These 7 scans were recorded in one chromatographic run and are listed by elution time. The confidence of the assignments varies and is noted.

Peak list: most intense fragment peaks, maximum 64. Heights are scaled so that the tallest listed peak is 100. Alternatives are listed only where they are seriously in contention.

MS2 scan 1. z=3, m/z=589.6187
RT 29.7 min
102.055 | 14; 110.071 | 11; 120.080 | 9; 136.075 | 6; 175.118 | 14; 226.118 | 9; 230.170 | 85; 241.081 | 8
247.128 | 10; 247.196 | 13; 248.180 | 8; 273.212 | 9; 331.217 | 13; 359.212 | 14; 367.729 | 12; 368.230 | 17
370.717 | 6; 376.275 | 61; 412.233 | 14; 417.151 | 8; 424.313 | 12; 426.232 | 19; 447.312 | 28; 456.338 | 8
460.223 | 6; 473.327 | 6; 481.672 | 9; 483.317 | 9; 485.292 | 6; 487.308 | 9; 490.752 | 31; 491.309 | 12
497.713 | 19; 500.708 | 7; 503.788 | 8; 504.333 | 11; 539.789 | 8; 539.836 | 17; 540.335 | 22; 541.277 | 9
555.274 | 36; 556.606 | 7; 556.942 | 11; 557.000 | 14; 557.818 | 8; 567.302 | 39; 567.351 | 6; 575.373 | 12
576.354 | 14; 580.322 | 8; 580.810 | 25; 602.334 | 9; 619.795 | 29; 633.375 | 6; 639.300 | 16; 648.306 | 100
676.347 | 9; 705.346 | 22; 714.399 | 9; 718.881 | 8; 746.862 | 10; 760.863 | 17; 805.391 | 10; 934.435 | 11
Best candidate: [TMT6plex]-TPGATGHEEEGPQLD
Match probability: 0.99
Calculated monoisotopic mass: 1765.8322 Da | From protein: Isoform 2 of Sarcalumenin (Srl, Q7TQ48-1) | Protein positions: 407-421 | Species: Mus musculus | Cleavage: one end was not made by the enzyme | Residues the ladder does not order: P2-G3, A4-G6, P12-Q13, L14-D15
Identified fragments:
102.055 | 14 imm. E; 110.071 | 11 imm. H; 120.080 | 9 unknown; 136.075 | 6 unknown; 175.118 | 14 unknown; 226.118 | 9 internal PGA; 230.170 | 85 whole tag; 241.081 | 8 unknown
247.128 | 10 y2; 247.196 | 13 unknown; 248.180 | 8 unknown; 273.212 | 9 unknown; 331.217 | 13 b1; 359.212 | 14 unknown; 367.729 | 12 unknown; 368.230 | 17 unknown
370.717 | 6 unknown; 376.275 | 61 unknown; 412.233 | 14 unknown; 417.151 | 8 unknown; 424.313 | 12 unknown; 426.232 | 19 b7 2+; 447.312 | 28 unknown; 456.338 | 8 unknown
460.223 | 6 unknown; 473.327 | 6 unknown; 481.672 | 9 unknown; 483.317 | 9 unknown; 485.292 | 6 b3; 487.308 | 9 unknown; 490.752 | 31 b8 2+; 491.309 | 12 unknown
497.713 | 19 unknown; 500.708 | 7 unknown; 503.788 | 8 unknown; 504.333 | 11 unknown; 539.789 | 8 unknown; 539.836 | 17 unknown; 540.335 | 22 unknown; 541.277 | 9 unknown
555.274 | 36 b9 2+; 556.606 | 7 unknown; 556.942 | 11 unknown; 557.000 | 14 unknown; 557.818 | 8 unknown; 567.302 | 39 unknown; 567.351 | 6 unknown; 575.373 | 12 unknown
576.354 | 14 unknown; 580.322 | 8 unknown; 580.810 | 25 unknown; 602.334 | 9 unknown; 619.795 | 29 b10 2+; 633.375 | 6 unknown; 639.300 | 16 b11-H2O 2+; 648.306 | 100 b11 2+
676.347 | 9 unknown; 705.346 | 22 unknown; 714.399 | 9 b6; 718.881 | 8 unknown; 746.862 | 10 unknown; 760.863 | 17 b13 2+; 805.391 | 10 unknown; 934.435 | 11 unknown

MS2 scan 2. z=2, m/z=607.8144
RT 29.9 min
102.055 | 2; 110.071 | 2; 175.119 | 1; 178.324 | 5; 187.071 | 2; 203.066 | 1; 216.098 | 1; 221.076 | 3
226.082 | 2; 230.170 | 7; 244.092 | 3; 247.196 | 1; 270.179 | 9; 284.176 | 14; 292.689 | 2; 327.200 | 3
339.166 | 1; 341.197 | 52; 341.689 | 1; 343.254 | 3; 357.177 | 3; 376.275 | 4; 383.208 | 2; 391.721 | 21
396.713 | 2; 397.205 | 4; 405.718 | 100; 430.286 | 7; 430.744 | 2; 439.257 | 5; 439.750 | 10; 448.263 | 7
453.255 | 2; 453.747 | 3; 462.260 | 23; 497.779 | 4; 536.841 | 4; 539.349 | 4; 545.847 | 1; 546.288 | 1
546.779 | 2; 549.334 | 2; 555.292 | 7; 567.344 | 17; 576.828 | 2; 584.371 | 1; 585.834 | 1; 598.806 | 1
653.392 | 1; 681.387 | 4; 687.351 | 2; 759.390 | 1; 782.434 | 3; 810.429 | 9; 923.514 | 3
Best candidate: [TMT6plex]-LSHNELADS
Match probability: 0.99
Calculated monoisotopic mass: 1213.6142 Da | From protein: Lumican (Lum, P51885) | Protein positions: 236-244 | Species: Mus musculus | Cleavage: one end was not made by the enzyme | Residues the ladder does not order: none
Identified fragments:
102.055 | 2 imm. E; 110.071 | 2 imm. H; 175.119 | 1 unknown; 178.324 | 5 unknown; 187.071 | 2 internal AD; 203.066 | 1 y2-H2O; 216.098 | 1 internal NE-CO; 221.076 | 3 y2
226.082 | 2 internal NE-H2O; 230.170 | 7 whole tag; 244.092 | 3 internal NE; 247.196 | 1 unknown; 270.179 | 9 unknown; 284.176 | 14 unknown; 292.689 | 2 unknown; 327.200 | 3 unknown
339.166 | 1 internal NEL-H2O; 341.197 | 52 b4 2+; 341.689 | 1 unknown; 343.254 | 3 b1; 357.177 | 3 internal NEL; 376.275 | 4 unknown; 383.208 | 2 unknown; 391.721 | 21 unknown
396.713 | 2 b5-H2O 2+; 397.205 | 4 b5-NH3 2+; 405.718 | 100 b5 2+; 430.286 | 7 b2; 430.744 | 2 unknown; 439.257 | 5 unknown; 439.750 | 10 unknown; 448.263 | 7 unknown
453.255 | 2 b6-H2O 2+; 453.747 | 3 b6-NH3 2+; 462.260 | 23 b6 2+; 497.779 | 4 b7 2+; 536.841 | 4 unknown; 539.349 | 4 a3; 545.847 | 1 unknown; 546.288 | 1 b8-H2O 2+
546.779 | 2 b8-NH3 2+; 549.334 | 2 b3-H2O; 555.292 | 7 b8 2+; 567.344 | 17 b3; 576.828 | 2 unknown; 584.371 | 1 unknown; 585.834 | 1 unknown; 598.806 | 1 p-H2O 2+
653.392 | 1 a4; 681.387 | 4 b4; 687.351 | 2 unknown; 759.390 | 1 unknown; 782.434 | 3 a5; 810.429 | 9 b5; 923.514 | 3 b6

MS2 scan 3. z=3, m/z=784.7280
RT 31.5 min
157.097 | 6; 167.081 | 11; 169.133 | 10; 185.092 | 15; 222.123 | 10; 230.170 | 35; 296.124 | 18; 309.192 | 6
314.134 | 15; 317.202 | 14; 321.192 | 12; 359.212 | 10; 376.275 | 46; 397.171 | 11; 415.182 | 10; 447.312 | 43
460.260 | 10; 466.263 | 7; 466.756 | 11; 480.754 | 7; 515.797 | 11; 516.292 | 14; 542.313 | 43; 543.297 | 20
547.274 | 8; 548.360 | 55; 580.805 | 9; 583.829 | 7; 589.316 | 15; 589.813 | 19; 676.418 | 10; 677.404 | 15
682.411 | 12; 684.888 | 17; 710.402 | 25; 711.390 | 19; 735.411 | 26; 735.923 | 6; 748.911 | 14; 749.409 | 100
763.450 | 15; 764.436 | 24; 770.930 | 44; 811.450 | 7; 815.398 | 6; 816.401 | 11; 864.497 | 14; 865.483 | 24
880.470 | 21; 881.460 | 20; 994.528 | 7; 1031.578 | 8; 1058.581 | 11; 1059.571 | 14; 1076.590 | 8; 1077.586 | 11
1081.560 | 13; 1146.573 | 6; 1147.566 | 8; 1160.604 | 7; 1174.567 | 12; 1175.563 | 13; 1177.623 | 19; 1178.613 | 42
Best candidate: [TMT6plex]-SPQPATS[Phospho]PVPSETSQ[Deamidated]TAK[TMT6plex]
Match probability: 0.90
Calculated monoisotopic mass: 2351.1663 Da | From protein: Unconventional myosin-XVIIIa (Myo18a, A0A4Y5WWJ7) | Protein positions: 47-64 | Species: Mus musculus | Residues the ladder does not order: P2-Q3, P4-A5, S7-V9
Identified fragments:
157.097 | 6 unknown; 167.081 | 11 unknown; 169.133 | 10 unknown; 185.092 | 15 unknown; 222.123 | 10 unknown; 230.170 | 35 whole tag; 296.124 | 18 internal PSE-H2O; 309.192 | 6 unknown
314.134 | 15 internal PSE; 317.202 | 14 b1; 321.192 | 12 unknown; 359.212 | 10 unknown; 376.275 | 46 y1; 397.171 | 11 unknown; 415.182 | 10 internal PSET; 447.312 | 43 y2
460.260 | 10 unknown; 466.263 | 7 unknown; 466.756 | 11 unknown; 480.754 | 7 unknown; 515.797 | 11 unknown; 516.292 | 14 unknown; 542.313 | 43 b3; 543.297 | 20 unknown
547.274 | 8 unknown; 548.360 | 55 y3; 580.805 | 9 y9-H2O 2+; 583.829 | 7 unknown; 589.316 | 15 unknown; 589.813 | 19 y9 2+; 676.418 | 10 unknown; 677.404 | 15 y4
682.411 | 12 a5; 684.888 | 17 unknown; 710.402 | 25 b5; 711.390 | 19 unknown; 735.411 | 26 unknown; 735.923 | 6 unknown; 748.911 | 14 unknown; 749.409 | 100 unknown
763.450 | 15 unknown; 764.436 | 24 y5; 770.930 | 44 unknown; 811.450 | 7 b6; 815.398 | 6 unknown; 816.401 | 11 unknown; 864.497 | 14 unknown; 865.483 | 24 y6
880.470 | 21 b7-H3PO4; 881.460 | 20 unknown; 994.528 | 7 y7; 1031.578 | 8 unknown; 1058.581 | 11 unknown; 1059.571 | 14 unknown; 1076.590 | 8 b9-H3PO4; 1077.586 | 11 b9-H3PO4 isotope
1081.560 | 13 y8; 1146.573 | 6 a9; 1147.566 | 8 a9 isotope; 1160.604 | 7 y9-H2O; 1174.567 | 12 b9; 1175.563 | 13 b9 isotope; 1177.623 | 19 unknown; 1178.613 | 42 y9

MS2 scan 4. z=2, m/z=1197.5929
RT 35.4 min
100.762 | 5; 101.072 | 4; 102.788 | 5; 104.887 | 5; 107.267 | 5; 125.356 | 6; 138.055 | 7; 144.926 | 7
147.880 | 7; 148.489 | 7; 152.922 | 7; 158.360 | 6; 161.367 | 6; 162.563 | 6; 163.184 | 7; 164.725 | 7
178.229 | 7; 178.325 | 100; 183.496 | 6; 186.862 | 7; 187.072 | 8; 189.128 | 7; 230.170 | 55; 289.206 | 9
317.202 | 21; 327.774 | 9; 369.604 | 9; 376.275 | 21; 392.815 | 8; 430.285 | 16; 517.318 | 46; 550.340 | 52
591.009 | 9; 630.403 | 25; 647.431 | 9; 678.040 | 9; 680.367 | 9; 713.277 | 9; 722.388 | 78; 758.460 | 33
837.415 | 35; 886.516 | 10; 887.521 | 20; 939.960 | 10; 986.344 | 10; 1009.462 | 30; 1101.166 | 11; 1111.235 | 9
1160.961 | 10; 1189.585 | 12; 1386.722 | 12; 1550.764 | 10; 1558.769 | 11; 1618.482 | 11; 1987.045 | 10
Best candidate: [TMT6plex]-SLSLQQQQQDGDN[Deamidated]GDSSK[TMT6plex]
Match probability: 0.99
Calculated monoisotopic mass: 2393.1712 Da | From protein: Ubiquitin carboxyl-terminal hydrolase 47 (Usp47, Q8BY87) | Protein positions: 882-899 | Species: Mus musculus | Residues the ladder does not order: Q7-D10, G11-D12, G14-D15
Identified fragments:
100.762 | 5 unknown; 101.072 | 4 imm. Q; 102.788 | 5 unknown; 104.887 | 5 unknown; 107.267 | 5 unknown; 125.356 | 6 unknown; 138.055 | 7 unknown; 144.926 | 7 unknown
147.880 | 7 unknown; 148.489 | 7 unknown; 152.922 | 7 unknown; 158.360 | 6 unknown; 161.367 | 6 unknown; 162.563 | 6 unknown; 163.184 | 7 unknown; 164.725 | 7 unknown
178.229 | 7 unknown; 178.325 | 100 unknown; 183.496 | 6 unknown; 186.862 | 7 unknown; 187.072 | 8 unknown; 189.128 | 7 unknown; 230.170 | 55 whole tag; 289.206 | 9 a1
317.202 | 21 b1; 327.774 | 9 unknown; 369.604 | 9 unknown; 376.275 | 21 y1; 392.815 | 8 unknown; 430.285 | 16 b2; 517.318 | 46 b3; 550.340 | 52 y3
591.009 | 9 unknown; 630.403 | 25 b4; 647.431 | 9 unknown; 678.040 | 9 unknown; 680.367 | 9 unknown; 713.277 | 9 unknown; 722.388 | 78 y5; 758.460 | 33 b5
837.415 | 35 y6; 886.516 | 10 b6; 887.521 | 20 unknown; 939.960 | 10 unknown; 986.344 | 10 unknown; 1009.462 | 30 y8; 1101.166 | 11 unknown; 1111.235 | 9 unknown
1160.961 | 10 unknown; 1189.585 | 12 unknown; 1386.722 | 12 unknown; 1550.764 | 10 unknown; 1558.769 | 11 unknown; 1618.482 | 11 unknown; 1987.045 | 10 unknown

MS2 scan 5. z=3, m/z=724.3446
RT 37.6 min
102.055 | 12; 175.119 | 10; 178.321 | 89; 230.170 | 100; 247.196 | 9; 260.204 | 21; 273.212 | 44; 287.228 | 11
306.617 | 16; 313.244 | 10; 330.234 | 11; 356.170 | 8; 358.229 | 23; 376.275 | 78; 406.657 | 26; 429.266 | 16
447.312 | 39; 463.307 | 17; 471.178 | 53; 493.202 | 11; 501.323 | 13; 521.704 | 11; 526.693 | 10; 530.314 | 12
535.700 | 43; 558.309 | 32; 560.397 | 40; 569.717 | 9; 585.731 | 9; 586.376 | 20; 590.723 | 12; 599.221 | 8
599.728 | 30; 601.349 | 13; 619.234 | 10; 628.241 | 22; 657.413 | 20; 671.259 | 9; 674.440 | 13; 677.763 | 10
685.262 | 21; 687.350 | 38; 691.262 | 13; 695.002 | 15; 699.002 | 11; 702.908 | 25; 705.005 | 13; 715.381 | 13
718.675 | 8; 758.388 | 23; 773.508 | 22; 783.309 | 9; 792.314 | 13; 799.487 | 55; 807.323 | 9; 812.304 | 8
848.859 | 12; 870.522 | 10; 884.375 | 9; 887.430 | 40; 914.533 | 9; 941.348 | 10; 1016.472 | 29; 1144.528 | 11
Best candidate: [TMT6plex]-QAEEAEEQS[Phospho]N[Deamidated]ANLAK[TMT6plex]
Match probability: 0.70
Other contenders: [TMT6plex]-QAEEAEEQS[Phospho]NANLAK[TMT6plex] via the M+1 peak, 0.15
From protein: Myosin-8 (Myh8, P13542) | Protein positions: 1884-1898 | Species: Mus musculus
Identified fragments, assuming the first:
102.055 | 12 imm. E; 175.119 | 10 unknown; 178.321 | 89 unknown; 230.170 | 100 whole tag; 247.196 | 9 unknown; 260.204 | 21 unknown; 273.212 | 44 unknown; 287.228 | 11 unknown
306.617 | 16 unknown; 313.244 | 10 unknown; 330.234 | 11 a1; 356.170 | 8 unknown; 358.229 | 23 b1; 376.275 | 78 y1; 406.657 | 26 unknown; 429.266 | 16 b2
447.312 | 39 y2; 463.307 | 17 unknown; 471.178 | 53 unknown; 493.202 | 11 unknown; 501.323 | 13 unknown; 521.704 | 11 unknown; 526.693 | 10 unknown; 530.314 | 12 a3
535.700 | 43 unknown; 558.309 | 32 b3; 560.397 | 40 y3; 569.717 | 9 unknown; 585.731 | 9 unknown; 586.376 | 20 unknown; 590.723 | 12 unknown; 599.221 | 8 unknown
599.728 | 30 unknown; 601.349 | 13 unknown; 619.234 | 10 unknown; 628.241 | 22 unknown; 657.413 | 20 y4-NH3; 671.259 | 9 unknown; 674.440 | 13 y4; 677.763 | 10 unknown
685.262 | 21 unknown; 687.350 | 38 b4; 691.262 | 13 unknown; 695.002 | 15 unknown; 699.002 | 11 unknown; 702.908 | 25 unknown; 705.005 | 13 unknown; 715.381 | 13 unknown
718.675 | 8 p-NH3 3+; 758.388 | 23 b5; 773.508 | 22 unknown; 783.309 | 9 unknown; 792.314 | 13 unknown; 799.487 | 55 unknown; 807.323 | 9 unknown; 812.304 | 8 unknown
848.859 | 12 unknown; 870.522 | 10 unknown; 884.375 | 9 unknown; 887.430 | 40 b6; 914.533 | 9 unknown; 941.348 | 10 unknown; 1016.472 | 29 b7; 1144.528 | 11 b8

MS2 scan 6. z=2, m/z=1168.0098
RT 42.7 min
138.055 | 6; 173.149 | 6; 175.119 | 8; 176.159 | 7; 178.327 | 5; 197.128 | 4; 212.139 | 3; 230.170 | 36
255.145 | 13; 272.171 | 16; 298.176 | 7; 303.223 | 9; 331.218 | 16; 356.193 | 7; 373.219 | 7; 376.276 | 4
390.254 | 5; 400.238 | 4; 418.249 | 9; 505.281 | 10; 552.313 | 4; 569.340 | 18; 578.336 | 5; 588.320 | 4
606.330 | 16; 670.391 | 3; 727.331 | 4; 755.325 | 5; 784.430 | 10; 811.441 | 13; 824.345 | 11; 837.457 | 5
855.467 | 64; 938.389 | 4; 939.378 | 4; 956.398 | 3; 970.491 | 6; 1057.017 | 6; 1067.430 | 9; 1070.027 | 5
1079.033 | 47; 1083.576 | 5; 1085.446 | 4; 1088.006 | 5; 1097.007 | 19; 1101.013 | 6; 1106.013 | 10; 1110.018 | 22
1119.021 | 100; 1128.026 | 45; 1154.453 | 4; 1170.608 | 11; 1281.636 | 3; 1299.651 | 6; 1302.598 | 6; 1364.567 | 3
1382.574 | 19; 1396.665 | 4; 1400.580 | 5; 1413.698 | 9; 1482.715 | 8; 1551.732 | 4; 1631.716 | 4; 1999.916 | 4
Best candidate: [TMT6plex]-TSSTC[Methylthio]SNES[Phospho]LN[Deamidated]AGGTPVTPR
Match probability: 0.90
Calculated monoisotopic mass: 2334.0072 Da | From protein: TBC1 domain family member 4 (Tbc1d4, Q8BYJ6) | Protein positions: 756-775 | Species: Mus musculus | Residues the ladder does not order: S6-N7, P16-V17
Identified fragments:
138.055 | 6 unknown; 173.149 | 6 unknown; 175.119 | 8 y1; 176.159 | 7 unknown; 178.327 | 5 unknown; 197.128 | 4 internal PV; 212.139 | 3 unknown; 230.170 | 36 whole tag
255.145 | 13 y2-NH3; 272.171 | 16 y2; 298.176 | 7 internal TPV; 303.223 | 9 a1; 331.218 | 16 b1; 356.193 | 7 y3-NH3; 373.219 | 7 y3; 376.276 | 4 unknown
390.254 | 5 a2; 400.238 | 4 b2-H2O; 418.249 | 9 b2; 505.281 | 10 b3; 552.313 | 4 y5-NH3; 569.340 | 18 y5; 578.336 | 5 a4; 588.320 | 4 b4-H2O
606.330 | 16 b4; 670.391 | 3 y6; 727.331 | 4 a5; 755.325 | 5 b5; 784.430 | 10 y8; 811.441 | 13 unknown; 824.345 | 11 b6-H2O; 837.457 | 5 y9-H2O
855.467 | 64 y9; 938.389 | 4 b7-H2O; 939.378 | 4 b7-NH3; 956.398 | 3 b7; 970.491 | 6 y10; 1057.017 | 6 unknown; 1067.430 | 9 b8-H2O; 1070.027 | 5 unknown
1079.033 | 47 unknown; 1083.576 | 5 y11; 1085.446 | 4 b8; 1088.006 | 5 unknown; 1097.007 | 19 unknown; 1101.013 | 6 unknown; 1106.013 | 10 unknown; 1110.018 | 22 unknown
1119.021 | 100 p-H3PO4 2+; 1128.026 | 45 unknown; 1154.453 | 4 b9-H3PO4; 1170.608 | 11 unknown; 1281.636 | 3 y13-H3PO4; 1299.651 | 6 unknown; 1302.598 | 6 unknown; 1364.567 | 3 unknown
1382.574 | 19 b11-H3PO4; 1396.665 | 4 unknown; 1400.580 | 5 unknown; 1413.698 | 9 unknown; 1482.715 | 8 y15-H3PO4; 1551.732 | 4 unknown; 1631.716 | 4 y16-H3PO4; 1999.916 | 4 unknown

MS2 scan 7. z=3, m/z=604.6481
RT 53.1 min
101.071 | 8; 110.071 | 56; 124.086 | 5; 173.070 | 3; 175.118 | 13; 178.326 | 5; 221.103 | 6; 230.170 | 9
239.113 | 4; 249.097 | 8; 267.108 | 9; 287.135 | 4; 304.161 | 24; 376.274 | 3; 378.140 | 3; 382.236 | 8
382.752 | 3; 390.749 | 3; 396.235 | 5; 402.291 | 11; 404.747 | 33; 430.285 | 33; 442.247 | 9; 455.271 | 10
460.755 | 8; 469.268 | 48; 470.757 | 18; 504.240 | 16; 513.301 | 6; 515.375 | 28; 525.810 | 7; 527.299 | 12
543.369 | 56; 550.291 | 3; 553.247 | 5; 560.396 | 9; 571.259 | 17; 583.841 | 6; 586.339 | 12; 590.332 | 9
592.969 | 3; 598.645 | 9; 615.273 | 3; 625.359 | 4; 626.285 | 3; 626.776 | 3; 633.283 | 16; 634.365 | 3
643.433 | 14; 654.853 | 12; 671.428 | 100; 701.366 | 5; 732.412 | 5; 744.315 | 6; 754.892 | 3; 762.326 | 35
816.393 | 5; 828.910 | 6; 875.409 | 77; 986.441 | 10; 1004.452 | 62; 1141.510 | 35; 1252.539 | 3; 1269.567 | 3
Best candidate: [TMT6plex]-K[Lactyl]IQHELEEAEER
Match probability: 0.35
Other contenders: [TMT6plex]-K[Lactyl]LQHELEEAEER, 0.35
Identified fragments, assuming the first:
101.071 | 8 imm. Q; 110.071 | 56 imm. H; 124.086 | 5 unknown; 173.070 | 3 unknown; 175.118 | 13 y1; 178.326 | 5 unknown; 221.103 | 6 unknown; 230.170 | 9 whole tag
239.113 | 4 internal HE-CO; 249.097 | 8 internal HE-H2O; 267.108 | 9 internal HE; 287.135 | 4 y2-NH3; 304.161 | 24 y2; 376.274 | 3 unknown; 378.140 | 3 unknown; 382.236 | 8 unknown
382.752 | 3 unknown; 390.749 | 3 unknown; 396.235 | 5 b4-NH3 2+; 402.291 | 11 a1; 404.747 | 33 b4 2+; 430.285 | 33 b1; 442.247 | 9 unknown; 455.271 | 10 unknown
460.755 | 8 b5-NH3 2+; 469.268 | 48 b5 2+; 470.757 | 18 unknown; 504.240 | 16 y4; 513.301 | 6 unknown; 515.375 | 28 a2; 525.810 | 7 b6 2+; 527.299 | 12 unknown
543.369 | 56 b2; 550.291 | 3 unknown; 553.247 | 5 unknown; 560.396 | 9 unknown; 571.259 | 17 y9 2+; 583.841 | 6 unknown; 586.339 | 12 unknown; 590.332 | 9 b7 2+
592.969 | 3 unknown; 598.645 | 9 p-H2O 3+; 615.273 | 3 y5-H2O; 625.359 | 4 unknown; 626.285 | 3 y10-H2O 2+; 626.776 | 3 y10-NH3 2+; 633.283 | 16 y5; 634.365 | 3 unknown
643.433 | 14 a3; 654.853 | 12 b8 2+; 671.428 | 100 b3; 701.366 | 5 unknown; 732.412 | 5 unknown; 744.315 | 6 y6-H2O; 754.892 | 3 b10 2+; 762.326 | 35 y6
816.393 | 5 unknown; 828.910 | 6 unknown; 875.409 | 77 y7; 986.441 | 10 y8-H2O; 1004.452 | 62 y8; 1141.510 | 35 y9; 1252.539 | 3 y10-NH3; 1269.567 | 3 y10

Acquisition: The biological material was derived from Mus musculus. Recorded for this sample: strain: C57BL/6J; material: quadriceps muscle; extract: TiO2 phosphopeptide enrichment (acetyl-lysine flow-through); sex: female; mixed groups: young, aged, aged + Corylin, pooled reference. Protease: trypsin. The instrument used was Orbitrap Fusion Lumos.